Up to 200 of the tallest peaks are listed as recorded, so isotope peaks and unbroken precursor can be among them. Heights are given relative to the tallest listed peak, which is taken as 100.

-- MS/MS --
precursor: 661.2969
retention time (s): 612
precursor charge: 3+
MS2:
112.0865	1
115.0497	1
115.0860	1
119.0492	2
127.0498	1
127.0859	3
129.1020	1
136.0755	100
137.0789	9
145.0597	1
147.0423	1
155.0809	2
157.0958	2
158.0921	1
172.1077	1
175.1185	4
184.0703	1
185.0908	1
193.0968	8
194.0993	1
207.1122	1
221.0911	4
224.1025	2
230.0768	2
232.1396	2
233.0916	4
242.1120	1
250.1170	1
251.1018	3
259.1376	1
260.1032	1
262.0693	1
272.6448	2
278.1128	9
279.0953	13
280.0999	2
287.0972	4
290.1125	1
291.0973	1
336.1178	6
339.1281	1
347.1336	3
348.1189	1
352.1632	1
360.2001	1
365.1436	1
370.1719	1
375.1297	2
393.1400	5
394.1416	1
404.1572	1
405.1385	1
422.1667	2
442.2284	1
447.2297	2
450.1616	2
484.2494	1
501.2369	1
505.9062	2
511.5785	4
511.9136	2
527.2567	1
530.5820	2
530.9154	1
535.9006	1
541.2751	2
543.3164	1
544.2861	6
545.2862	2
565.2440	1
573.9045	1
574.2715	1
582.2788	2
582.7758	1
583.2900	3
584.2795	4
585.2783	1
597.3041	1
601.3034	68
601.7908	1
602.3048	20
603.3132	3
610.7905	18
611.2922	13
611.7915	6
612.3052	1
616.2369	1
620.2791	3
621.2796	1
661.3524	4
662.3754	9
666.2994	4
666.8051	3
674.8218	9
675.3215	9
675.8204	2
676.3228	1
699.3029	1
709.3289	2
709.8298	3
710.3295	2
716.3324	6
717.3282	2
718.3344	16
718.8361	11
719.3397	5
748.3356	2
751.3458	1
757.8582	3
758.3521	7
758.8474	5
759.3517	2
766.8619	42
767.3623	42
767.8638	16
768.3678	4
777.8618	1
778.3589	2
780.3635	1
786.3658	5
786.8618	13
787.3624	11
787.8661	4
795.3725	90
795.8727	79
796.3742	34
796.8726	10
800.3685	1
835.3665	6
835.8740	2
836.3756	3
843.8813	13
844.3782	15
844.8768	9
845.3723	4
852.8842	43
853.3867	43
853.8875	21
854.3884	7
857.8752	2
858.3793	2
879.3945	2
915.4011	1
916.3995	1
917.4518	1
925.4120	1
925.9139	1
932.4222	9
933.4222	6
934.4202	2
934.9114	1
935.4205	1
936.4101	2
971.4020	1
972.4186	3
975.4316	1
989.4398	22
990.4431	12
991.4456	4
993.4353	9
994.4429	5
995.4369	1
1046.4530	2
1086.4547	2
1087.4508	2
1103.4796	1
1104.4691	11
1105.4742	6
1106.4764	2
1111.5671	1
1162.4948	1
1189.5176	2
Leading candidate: GGYDGPSQGR(me)GGYDGPSQGR
Assignment confidence: probable
Mods: methylation on R10; Monoisotopic mass: 1980.8674 Da; Mass error: +0.7 ppm; Backbone bonds with an ion: 18 of 19; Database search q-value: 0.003; Precursor neutral mass: 1980.869 Da; Residues the ladder does not order: none
Fragment assignments: imm. R-NH3 (112.0865), b2 (115.0497), internal GP-CO (127.0859), imm. Y (136.0755), imm. Y M+1 (137.0789), internal GP (155.0809), internal PS-CO (157.0958), y1-NH3 (158.0921), y1 (175.1185), internal PS (185.0908), internal GY-CO (193.0968), internal GY-CO M+1 (194.0993), internal GY (221.0911), internal GPS-H2O (224.1025), y2 (232.1396), internal GPS (242.1120), a3 (250.1170), internal YD-CO (251.1018), b3-H2O (260.1032), y5++ (272.6448), b3 (278.1128), internal YD (279.0953), internal YD M+1 (280.0999), internal GYD (336.1178), y3 (360.2001), a4 (365.1436), internal GPSQ (370.1719), b4-H2O (375.1297), b4 (393.1400), b4 M+1 (394.1416), a5 (422.1667), y4 (447.2297), b5 (450.1616), y5-NH3 (527.2567), y5 (544.2861), y5 M+1 (545.2862), y11++ (582.2788), y11++ M+1 (582.7758), y6-H2O (583.2900), y6-NH3 (584.2795), y6-NH3 M+1 (585.2783), y6 (601.3034), y12-H2O++ (601.7908), y6 M+1 (602.3048), y6 M+2 (603.3132), y12++ (610.7905), y12++ M+1 (611.2922), y12++ M+2 (611.7915), b7-H2O (616.2369), y13-NH3++ (666.2994), y13-NH3++ M+1 (666.8051), y13++ (674.8218), y13++ M+1 (675.3215), y13++ M+2 (675.8204), y13++ M+3 (676.3228), y7-NH3 (699.3029), y14-H2O++ (709.3289), y14-H2O++ M+1 (709.8298), y14-H2O++ M+2 (710.3295), y7 (716.3324), y14++ (718.3344), y14++ M+1 (718.8361), y14++ M+2 (719.3397), y15-H2O++ (757.8582), y15-NH3++ (758.3521), y15-NH3++ M+1 (758.8474), y15-NH3++ M+2 (759.3517), y15++ (766.8619), y15++ M+1 (767.3623), y15++ M+2 (767.8638), y15++ M+3 (768.3678), y16-H2O++ (786.3658), y16-NH3++ (786.8618), y16-NH3++ M+1 (787.3624), y16-NH3++ M+2 (787.8661), y16++ (795.3725), y16++ M+1 (795.8727), y16++ M+2 (796.3742), y16++ M+3 (796.8726), y17-H2O++ (843.8813), y17-NH3++ (844.3782), y17-NH3++ M+1 (844.8768), y17-NH3++ M+2 (845.3723), y17++ (852.8842), y17++ M+1 (853.3867), y17++ M+2 (853.8875), y17++ M+3 (854.3884), y8 (879.3945), y18-H2O++ (925.4120), y18-H2O++ M+1 (925.9139), y9 (936.4101), b10-NH3 (972.4186), y10-H2O (975.4316), b10 (989.4398), b10 M+1 (990.4431), b10 M+2 (991.4456), y10 (993.4353), y10 M+1 (994.4429), b11 (1046.4530), b12-NH3 (1086.4547), b12-NH3 M+1 (1087.4508), b12 (1103.4796)

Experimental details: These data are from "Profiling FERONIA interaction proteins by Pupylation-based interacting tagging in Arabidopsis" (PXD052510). The sample under study is from Arabidopsis thaliana. Recorded for this sample: strain: Col-0; extract: anti-FLAG immunoprecipitation of pupylated proteins. Peptides were produced with trypsin as the protease. How were the spectra acquired? On Orbitrap Fusion Lumos, using HCD.